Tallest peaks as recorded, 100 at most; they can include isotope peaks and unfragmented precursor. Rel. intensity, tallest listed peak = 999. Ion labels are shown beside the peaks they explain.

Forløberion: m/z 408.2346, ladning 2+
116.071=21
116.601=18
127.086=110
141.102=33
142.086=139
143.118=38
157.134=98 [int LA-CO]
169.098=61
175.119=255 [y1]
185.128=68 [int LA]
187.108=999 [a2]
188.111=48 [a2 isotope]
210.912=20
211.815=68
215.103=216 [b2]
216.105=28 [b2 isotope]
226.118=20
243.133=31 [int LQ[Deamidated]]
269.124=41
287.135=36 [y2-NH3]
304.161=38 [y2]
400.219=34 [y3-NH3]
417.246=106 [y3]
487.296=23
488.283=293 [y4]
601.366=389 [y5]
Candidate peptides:
  DVLALQ[Deamidated]R 99%
Modifications: deamidation on Q6
Calculated mass: 814.4549 Da
Intensity explained: 82%
Cleavages seen: 5 of 6
Precursor neutral mass: 814.455 Da
Residues the ladder does not order: D1-V2

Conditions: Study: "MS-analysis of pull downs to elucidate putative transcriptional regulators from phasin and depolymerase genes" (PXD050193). Organism of origin: Cupriavidus necator H16. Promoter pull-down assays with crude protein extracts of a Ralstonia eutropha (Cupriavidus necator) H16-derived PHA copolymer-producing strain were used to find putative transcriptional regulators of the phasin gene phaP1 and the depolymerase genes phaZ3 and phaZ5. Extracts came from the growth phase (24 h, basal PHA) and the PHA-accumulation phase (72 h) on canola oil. Cleaved with trypsin. For these measurements the instrument was Q Exactive HF. Where isotope peaks gave a fragment's charge, it was converted to its singly charged m/z.